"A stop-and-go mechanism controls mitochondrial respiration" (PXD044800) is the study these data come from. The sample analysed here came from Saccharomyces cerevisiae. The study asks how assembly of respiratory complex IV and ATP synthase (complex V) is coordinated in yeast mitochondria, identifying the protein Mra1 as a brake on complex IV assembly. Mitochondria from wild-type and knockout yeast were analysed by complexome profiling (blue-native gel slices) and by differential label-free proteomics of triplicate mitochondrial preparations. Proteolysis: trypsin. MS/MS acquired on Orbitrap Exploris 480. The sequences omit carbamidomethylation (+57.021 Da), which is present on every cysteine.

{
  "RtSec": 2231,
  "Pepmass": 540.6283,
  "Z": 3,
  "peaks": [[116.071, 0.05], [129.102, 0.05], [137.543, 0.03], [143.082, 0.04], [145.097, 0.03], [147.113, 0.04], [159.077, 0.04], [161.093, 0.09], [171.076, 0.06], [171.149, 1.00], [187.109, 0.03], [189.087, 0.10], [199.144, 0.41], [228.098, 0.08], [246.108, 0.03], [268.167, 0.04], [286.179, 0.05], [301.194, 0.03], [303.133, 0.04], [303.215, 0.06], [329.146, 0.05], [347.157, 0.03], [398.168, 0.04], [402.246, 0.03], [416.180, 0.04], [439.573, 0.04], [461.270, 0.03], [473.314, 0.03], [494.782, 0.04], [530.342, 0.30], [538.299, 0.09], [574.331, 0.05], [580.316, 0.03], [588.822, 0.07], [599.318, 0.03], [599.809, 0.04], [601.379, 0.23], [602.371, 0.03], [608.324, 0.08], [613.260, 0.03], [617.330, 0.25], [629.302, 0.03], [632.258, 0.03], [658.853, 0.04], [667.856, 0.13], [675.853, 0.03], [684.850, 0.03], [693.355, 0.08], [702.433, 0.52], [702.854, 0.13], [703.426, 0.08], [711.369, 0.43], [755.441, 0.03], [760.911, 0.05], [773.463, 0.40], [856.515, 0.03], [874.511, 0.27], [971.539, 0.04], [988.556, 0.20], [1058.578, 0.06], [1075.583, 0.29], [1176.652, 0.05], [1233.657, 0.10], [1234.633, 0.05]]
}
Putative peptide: VVSTGTSNTATAGAVRK, probability 99%
Elemental formula: C66H118N22O25
Calculated monoisotopic mass: 1618.8638 Da
Precursor mass error: -0.5 ppm
Backbone bonds with an ion: 15 of 16
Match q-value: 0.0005
Protein match: Mitochondrial genome maintenance protein MGM101 (MGM101, P32787)
Location: 23-39
Termini: one end was not made by the enzyme
Stretches of unproven order: A14-V15
Peak assignments:
y1-H2O+: 129.102
y1+: 147.113
int(TG): 159.077
int(ST-CO): 161.093
int(ST-H2O): 171.076
a2+: 171.149
int(VS): 187.109
int(ST): 189.087
b2+: 199.144
int(STG-H2O): 228.098
int(STG): 246.108
b3-H2O+: 268.167
b3+: 286.179
y6++: 301.194
int(TSN): 303.133
y2+: 303.215
int(STGT): 347.157
y4+: 473.314
y10++: 494.782
y5+: 530.342
y11++: 538.299
y12-NH3++: 580.316
y12++: 588.822
y6+: 601.379
y13-H2O++: 608.324
y13++: 617.330
y14-H2O++: 658.853
y14++: 667.856
y7+: 702.433
y15-NH3++: 702.854
y15++: 711.369
y16++: 760.911
y8+: 773.463
y9-H2O+: 856.515
y9+: 874.511
y10-NH3+: 971.539
y10+: 988.556
y11+: 1075.583
y12+: 1176.652
y13+: 1233.657